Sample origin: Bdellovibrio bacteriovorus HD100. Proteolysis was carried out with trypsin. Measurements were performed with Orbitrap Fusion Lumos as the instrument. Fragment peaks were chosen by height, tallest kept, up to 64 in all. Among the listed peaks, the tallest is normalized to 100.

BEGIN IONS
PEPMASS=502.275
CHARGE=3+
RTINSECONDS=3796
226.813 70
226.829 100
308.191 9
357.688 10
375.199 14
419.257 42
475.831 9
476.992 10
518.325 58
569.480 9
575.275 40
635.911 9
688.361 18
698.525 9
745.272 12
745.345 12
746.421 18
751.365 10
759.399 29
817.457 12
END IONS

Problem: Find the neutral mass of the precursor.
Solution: The expression (m/z − 1.00728) × 3 evaluates to 1503.803 Da.

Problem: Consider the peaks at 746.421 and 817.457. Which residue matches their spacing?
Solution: The gap comes to 71.036. The residue that fits is alanine (A), residue mass 71.037.

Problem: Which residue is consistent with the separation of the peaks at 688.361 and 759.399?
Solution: The two peaks differ by 71.038; this matches alanine (A), residue mass 71.037.

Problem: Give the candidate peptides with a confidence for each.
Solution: {"[TMTpro]-NVPMALAEEAR": "secure"}

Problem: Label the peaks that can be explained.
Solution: 375.199 is y3, 419.257 is b1, 518.325 is b2, 575.275 is y5, 688.361 is y6, 746.421 is b4, 759.399 is y7, 817.457 is b5

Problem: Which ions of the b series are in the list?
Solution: b1, b2, b4 and b5.